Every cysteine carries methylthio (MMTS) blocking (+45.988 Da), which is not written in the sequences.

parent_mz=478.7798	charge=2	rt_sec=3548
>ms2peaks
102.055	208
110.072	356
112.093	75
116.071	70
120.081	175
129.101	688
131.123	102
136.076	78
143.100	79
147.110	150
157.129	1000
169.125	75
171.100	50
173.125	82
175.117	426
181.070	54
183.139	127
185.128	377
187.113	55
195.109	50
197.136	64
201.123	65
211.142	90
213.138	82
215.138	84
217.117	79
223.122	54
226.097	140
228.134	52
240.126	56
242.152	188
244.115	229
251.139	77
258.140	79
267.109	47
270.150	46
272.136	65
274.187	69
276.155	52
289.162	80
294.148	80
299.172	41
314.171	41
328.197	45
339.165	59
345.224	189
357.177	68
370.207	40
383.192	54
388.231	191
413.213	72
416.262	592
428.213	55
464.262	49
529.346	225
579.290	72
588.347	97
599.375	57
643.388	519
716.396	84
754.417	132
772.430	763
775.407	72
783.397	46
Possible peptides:
  ALENIAAVR: 0.99
Modified residues: none
Elemental formula: C41H73N13O13
Monoisotopic mass: 955.5451 Da
Cleavages seen: 7 of 8
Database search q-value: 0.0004
Neutral mass: 955.545 Da
Order not fixed by the main ion series: A1-L2
Fragment ions:
* 102.055 = immonium E
* 175.117 = y1+
* 185.128 = b2+
* 242.152 = int AAV
* 274.187 = y2+
* 299.172 = int NIA
* 314.171 = b3+
* 328.197 = y3-NH3+
* 339.165 = int LEN-H2O
* 345.224 = y3+
* 357.177 = int LEN
* 370.207 = int NIAA
* 416.262 = y4+
* 428.213 = b4+
* 529.346 = y5+
* 643.388 = y6+
* 754.417 = y7-H2O+
* 772.430 = y7+

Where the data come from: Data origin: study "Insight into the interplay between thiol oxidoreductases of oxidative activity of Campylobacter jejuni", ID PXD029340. The sample was sourced from Campylobacter jejuni subsp. jejuni 81116. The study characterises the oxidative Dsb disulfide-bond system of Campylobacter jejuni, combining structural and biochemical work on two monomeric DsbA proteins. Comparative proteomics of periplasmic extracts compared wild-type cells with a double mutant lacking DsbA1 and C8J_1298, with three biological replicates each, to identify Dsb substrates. Cleaved with trypsin. The instrument used was Q Exactive.